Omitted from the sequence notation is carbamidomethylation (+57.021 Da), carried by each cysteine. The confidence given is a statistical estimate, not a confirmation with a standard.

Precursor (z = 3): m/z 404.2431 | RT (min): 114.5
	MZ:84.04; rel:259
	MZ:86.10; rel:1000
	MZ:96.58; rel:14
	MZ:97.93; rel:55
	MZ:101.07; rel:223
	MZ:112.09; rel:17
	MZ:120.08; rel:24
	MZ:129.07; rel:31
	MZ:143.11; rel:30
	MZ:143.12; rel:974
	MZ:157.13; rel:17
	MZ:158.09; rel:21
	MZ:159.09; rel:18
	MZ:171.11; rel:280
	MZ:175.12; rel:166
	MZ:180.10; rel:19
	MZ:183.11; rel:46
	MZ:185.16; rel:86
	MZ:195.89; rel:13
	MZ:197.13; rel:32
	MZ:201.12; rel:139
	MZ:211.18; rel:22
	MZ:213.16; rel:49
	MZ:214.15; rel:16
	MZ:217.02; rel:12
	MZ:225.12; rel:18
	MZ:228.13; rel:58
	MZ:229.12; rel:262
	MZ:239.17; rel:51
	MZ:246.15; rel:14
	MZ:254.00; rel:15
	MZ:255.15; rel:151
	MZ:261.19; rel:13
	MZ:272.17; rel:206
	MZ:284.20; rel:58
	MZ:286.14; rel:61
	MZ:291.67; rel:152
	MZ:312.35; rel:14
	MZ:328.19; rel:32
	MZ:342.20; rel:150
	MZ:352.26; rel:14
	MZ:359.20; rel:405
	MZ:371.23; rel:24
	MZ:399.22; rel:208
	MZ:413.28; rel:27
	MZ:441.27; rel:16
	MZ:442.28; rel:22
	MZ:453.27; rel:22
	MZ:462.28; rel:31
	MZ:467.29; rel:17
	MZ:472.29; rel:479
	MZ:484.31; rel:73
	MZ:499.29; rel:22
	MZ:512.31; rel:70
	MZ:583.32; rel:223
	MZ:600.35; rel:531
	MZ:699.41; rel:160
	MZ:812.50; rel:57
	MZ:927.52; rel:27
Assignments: y1 = 175.12, y2 = 272.17, y3 = 359.20, y3(2+) = 180.10, y4 = 472.29, y5 = 600.35, y6 = 699.41, y7 = 812.50, y8 = 927.52, b2 = 171.11, b3 = 284.20, b4 = 399.22, b5 = 512.31, y1-17 = 158.09, y2-17 = 255.15, y4-17(2+) = 228.13, y5-17 = 583.32, y5-18(2+) = 291.67, a2 = 143.12, a5 = 484.31, int. IS-18 = 183.11, int. LV-28 = 185.16, int. IS = 201.12, int. LV = 213.16, int. LN[+0.9840] = 229.12, int. N[+0.9840]LV = 328.19, int. ILN[+0.9840] = 342.20, int. LN[+0.9840]LV = 441.27, immonium Q-17 = 84.04, immonium L/I = 86.10, immonium Q = 101.07, immonium R-17 = 112.09
Match: GILN[+0.9840]LVQISPR
Estimated confidence: 0.99
Mods: deamidation on N4; Molecular formula: C54H95N15O16; Calculated mass: 1209.7081 Da; Precursor error: -0.5 ppm; Share of listed intensity explained: 91%; Bonds covered: 9 of 10; Protein: Vitellogenin (NEMVEDRAFT_v1g205229, A7S177); Position in protein: 206-216; Order not fixed by the main ion series: G1-I2

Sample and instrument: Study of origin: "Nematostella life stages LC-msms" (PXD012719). The biological material was derived from Nematostella vectensis. The study compares proteomes, especially toxin abundances, across life stages of the sea anemone Nematostella vectensis. Unfertilized eggs (4 replicates) were re-run separately from other stages to avoid carry-over of abundant adult toxins, and one adult female sample was re-run for comparability with the earlier dataset. The protein sample was treated with trypsin for digestion. Instrument used: Q Exactive. Fragmentation used: HCD.